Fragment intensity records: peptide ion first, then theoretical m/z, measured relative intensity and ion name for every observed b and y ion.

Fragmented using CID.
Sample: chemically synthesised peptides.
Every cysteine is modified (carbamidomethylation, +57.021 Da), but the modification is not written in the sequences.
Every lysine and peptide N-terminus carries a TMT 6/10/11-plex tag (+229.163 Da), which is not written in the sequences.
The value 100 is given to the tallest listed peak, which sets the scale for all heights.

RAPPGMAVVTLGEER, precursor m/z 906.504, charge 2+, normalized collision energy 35
304.162	21	y2
386.271	40	b1
402.217	11	y7²⁺
433.204	4	y3
455.760	11	b7²⁺
457.308	21	b2
487.269	5	y9²⁺
490.226	14	y4
505.294	9	b8²⁺
552.790	4	y10²⁺
554.361	11	b3
603.310	12	y5
605.352	9	b10²⁺
651.414	4	b4
661.894	11	b11²⁺
678.353	16	y13²⁺
690.405	11	b12²⁺
704.357	9	y6
708.435	4	b5
713.872	4	y14²⁺
754.926	23	b13²⁺
803.426	5	y7
819.448	79	b14²⁺
839.476	5	b6
910.513	2	b7
973.531	7	y9
1009.581	7	b8
1104.572	5	y10
1108.650	18	b9
1161.593	4	y11
1209.698	14	b10
1258.646	12	y12
1322.782	16	b11
1355.699	100	y13
1379.803	7	b12
1426.736	63	y14
1508.846	56	b13
1637.888	42	b14

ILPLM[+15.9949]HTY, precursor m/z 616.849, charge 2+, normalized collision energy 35
283.129	3	y2
343.254	4	b1
420.188	7	y3
456.338	11	b2
475.788	21	b6²⁺
526.312	100	b7²⁺
553.391	2	b3
567.223	3	y4
666.475	6	b4
777.360	7	y6
813.511	23	b5
890.444	3	y7
950.569	6	b6

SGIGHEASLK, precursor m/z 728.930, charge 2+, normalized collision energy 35
374.224	25	b2
376.276	50	y1
487.308	50	b3
489.360	25	y2
541.296	25	b9²⁺
544.329	25	b4
576.392	50	y3
647.429	100	y4
681.388	100	b5
776.472	50	y5
810.431	75	b6
913.530	50	y6
970.552	100	y7
1140.657	25	y9

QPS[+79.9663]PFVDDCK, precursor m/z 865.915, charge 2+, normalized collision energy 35
358.229	63	b1
376.276	9	y1
536.306	51	y2
622.280	3	b3
638.778	7	y8²⁺
651.333	31	y3
687.304	6	y9²⁺
766.360	19	y4
965.469	9	b6
1012.497	2	y6
1080.496	19	b7
1109.550	100	y7
1195.523	16	b8
1276.548	24	y8
1355.554	4	b9
1373.601	51	y9

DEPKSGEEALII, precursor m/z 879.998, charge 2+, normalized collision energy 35
345.197	4	b1
474.240	6	b2
536.806	2	b6²⁺
558.350	1	y5
601.327	9	b7²⁺
665.848	29	b8²⁺
687.392	7	y6
701.367	60	b9²⁺
744.414	18	y7
757.909	100	b10²⁺
814.451	71	b11²⁺
831.446	4	y8
928.550	1	b4
1285.756	6	y10
1401.726	1	b9
1414.799	3	y11
1514.810	1	b10